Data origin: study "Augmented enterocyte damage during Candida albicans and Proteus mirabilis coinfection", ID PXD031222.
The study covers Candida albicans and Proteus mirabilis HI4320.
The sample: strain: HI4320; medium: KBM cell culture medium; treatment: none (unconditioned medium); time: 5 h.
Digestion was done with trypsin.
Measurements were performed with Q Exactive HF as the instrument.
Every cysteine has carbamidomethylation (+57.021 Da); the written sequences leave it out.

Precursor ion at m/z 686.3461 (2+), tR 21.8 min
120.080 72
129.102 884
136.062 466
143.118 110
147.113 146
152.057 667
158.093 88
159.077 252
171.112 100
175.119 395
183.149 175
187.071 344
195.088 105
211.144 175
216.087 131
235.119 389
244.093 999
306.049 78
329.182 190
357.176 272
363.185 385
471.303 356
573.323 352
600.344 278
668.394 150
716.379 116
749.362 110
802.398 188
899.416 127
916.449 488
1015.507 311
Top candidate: DAGLVNSDEPAKR (firm, 99%)
Matched intensity: 51% | Bond coverage: 8 of 12 | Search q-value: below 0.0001 | Organism: Proteus mirabilis | Order not fixed by the main ion series: D1-A2, S7-D8, P10-K12
Annotation:
120.080 72 unassigned
129.102 884 unassigned
136.062 466 unassigned
143.118 110 int(GL-CO)
147.113 146 unassigned
152.057 667 unassigned
158.093 88 y1-NH3
159.077 252 a2
171.112 100 int(GL)
175.119 395 y1
183.149 175 unassigned
187.071 344 b2
195.088 105 unassigned
211.144 175 unassigned
216.087 131 unassigned
235.119 389 unassigned
244.093 999 b3
306.049 78 unassigned
329.182 190 a4
357.176 272 b4
363.185 385 unassigned
471.303 356 y4
573.323 352 unassigned
600.344 278 y5
668.394 150 unassigned
716.379 116 unassigned
749.362 110 unassigned
802.398 188 y7
899.416 127 y8-NH3
916.449 488 y8
1015.507 311 y9